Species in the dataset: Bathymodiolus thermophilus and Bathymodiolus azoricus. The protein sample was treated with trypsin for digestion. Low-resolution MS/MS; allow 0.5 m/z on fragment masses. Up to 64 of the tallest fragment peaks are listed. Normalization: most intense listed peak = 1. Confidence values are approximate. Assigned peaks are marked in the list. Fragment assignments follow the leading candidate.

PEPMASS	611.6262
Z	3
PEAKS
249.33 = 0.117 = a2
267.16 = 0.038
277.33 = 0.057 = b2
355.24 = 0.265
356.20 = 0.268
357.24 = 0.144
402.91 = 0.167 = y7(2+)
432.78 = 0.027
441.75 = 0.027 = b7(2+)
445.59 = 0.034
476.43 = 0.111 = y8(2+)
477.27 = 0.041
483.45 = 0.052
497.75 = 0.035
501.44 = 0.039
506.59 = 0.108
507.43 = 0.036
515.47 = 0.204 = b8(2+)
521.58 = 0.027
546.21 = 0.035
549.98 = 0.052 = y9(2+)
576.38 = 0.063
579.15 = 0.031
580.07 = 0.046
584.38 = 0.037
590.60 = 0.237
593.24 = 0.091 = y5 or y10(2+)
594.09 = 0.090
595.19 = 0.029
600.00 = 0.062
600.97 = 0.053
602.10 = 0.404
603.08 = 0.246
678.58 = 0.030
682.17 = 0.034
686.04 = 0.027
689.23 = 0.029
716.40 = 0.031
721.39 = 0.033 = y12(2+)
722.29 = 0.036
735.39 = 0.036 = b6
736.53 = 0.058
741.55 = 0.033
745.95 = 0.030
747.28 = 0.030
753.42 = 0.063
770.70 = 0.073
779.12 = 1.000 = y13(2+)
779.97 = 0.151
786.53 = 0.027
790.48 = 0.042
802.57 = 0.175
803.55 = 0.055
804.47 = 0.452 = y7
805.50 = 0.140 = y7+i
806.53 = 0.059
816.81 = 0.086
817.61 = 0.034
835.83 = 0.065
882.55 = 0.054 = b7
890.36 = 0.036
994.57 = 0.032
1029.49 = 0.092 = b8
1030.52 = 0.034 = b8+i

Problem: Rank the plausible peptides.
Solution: YIDKQSFM(+15.99)PNFNQGK (confidence 0.99)

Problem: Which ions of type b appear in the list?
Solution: b2, b6, b7 and b8.